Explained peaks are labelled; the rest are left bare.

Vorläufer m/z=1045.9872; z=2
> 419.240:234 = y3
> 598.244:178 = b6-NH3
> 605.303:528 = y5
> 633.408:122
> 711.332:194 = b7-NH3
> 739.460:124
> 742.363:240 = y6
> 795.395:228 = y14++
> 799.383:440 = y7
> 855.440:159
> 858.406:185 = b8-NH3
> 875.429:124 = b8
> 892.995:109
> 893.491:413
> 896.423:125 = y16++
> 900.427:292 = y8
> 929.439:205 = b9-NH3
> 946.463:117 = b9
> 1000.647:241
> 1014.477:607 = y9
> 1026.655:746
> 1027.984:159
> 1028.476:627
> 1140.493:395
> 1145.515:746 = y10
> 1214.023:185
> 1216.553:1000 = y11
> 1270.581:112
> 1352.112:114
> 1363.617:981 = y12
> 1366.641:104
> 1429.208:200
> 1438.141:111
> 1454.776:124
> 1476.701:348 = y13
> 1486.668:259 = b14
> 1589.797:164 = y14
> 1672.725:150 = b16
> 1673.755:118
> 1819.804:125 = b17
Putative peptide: NGQSDLLFAMNTGHGEFPR
Probability correct: 99%
Modified residues: none; Formula: C90H135N27O29S; Error: -2.0 ppm; Share of listed intensity explained: 64%; Backbone bonds with an ion: 13 of 18; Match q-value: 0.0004; Measured neutral mass: 2089.960 Da

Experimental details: Chemoautotrophic acid mine drainage biofilms grown in laboratory bioreactors with (15NH4)2SO4 as nitrogen source; whole-cell protein extract digested and analysed by LC-MS/MS on an LTQ Orbitrap Velos with Orbitrap MS2. The sample: organism: acid mine drainage microbial community; material: biofilm; time: time point 0; setting: laboratory bioreactor, 40 °C, aerobic. The protein sample was treated with trypsin for digestion. Spectra were recorded on LTQ Orbitrap Velos using CID fragmentation.